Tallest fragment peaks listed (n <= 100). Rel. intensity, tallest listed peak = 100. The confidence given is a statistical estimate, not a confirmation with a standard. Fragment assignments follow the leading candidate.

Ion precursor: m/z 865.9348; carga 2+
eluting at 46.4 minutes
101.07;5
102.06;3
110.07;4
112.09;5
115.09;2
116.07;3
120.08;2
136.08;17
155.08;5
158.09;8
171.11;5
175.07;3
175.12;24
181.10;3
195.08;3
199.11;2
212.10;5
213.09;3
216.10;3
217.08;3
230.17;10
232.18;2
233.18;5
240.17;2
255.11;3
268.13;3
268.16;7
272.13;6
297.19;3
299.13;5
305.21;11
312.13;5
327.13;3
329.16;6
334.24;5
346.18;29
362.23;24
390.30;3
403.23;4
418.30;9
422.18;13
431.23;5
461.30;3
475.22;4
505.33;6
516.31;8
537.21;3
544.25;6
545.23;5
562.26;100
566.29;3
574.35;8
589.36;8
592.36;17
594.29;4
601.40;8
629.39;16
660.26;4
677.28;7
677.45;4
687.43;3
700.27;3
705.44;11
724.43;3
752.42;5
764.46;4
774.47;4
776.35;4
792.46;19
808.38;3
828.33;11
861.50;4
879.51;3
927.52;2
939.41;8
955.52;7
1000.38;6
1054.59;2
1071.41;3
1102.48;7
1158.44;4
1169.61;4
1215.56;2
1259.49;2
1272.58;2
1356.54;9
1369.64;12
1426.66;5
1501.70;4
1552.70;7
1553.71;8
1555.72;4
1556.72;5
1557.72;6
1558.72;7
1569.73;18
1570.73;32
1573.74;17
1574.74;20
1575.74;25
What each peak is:
y1 +R	175.12
y3 +GN	346.18
y4 +E	475.22
y5 +S	562.26
y6 +D	677.28
y7 +V	776.35
y8 +Y	939.41
y9 +Y	1102.48
y10 +L	1215.56
y11 +G	1272.58
y12 +P	1369.64
b1 +[TMTpro]-G	362.23
b3 +PG	516.31
b4 +L	629.39
b5 +Y	792.46
b6 +Y	955.52
b7 +V	1054.59
b8 +D	1169.61
y1-NH3	158.09
y2-NH3	272.13
y3-NH3	329.16
y5-H2O	544.25
y5-NH3	545.23
y6-NH3	660.26
a1	334.24
a4	601.40
a5	764.46
a6	927.52
int. PG	155.08
int. GL	171.11
int. SE	217.08
int. PGL	268.16
int. YY	327.13
int. PGLY	431.23
int. PGLYY	594.29
immonium E	102.06
immonium R-NH3	112.09
immonium Y	136.08
intact tag	305.21
Ranked matches:
#1 [TMTpro]-GPGLYYVDSEGNR, firm, 99%
Modifications: a TMTpro tag on the N-terminus
Bond coverage: 11 of 12
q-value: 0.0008
Protein match: Proteasome subunit beta type-5 (PSMB5, P28074)
Residues: 167-179
Neutral mass: 1729.855 Da
Order not shown by the fragments: G11-N12

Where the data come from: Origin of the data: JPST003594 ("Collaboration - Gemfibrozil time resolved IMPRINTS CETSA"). The sample originates from Homo sapiens. Recorded for this sample: strain: PC3; fraction: 7. Protein digestion was performed with trypsin. Acquisition: HCD on Q Exactive.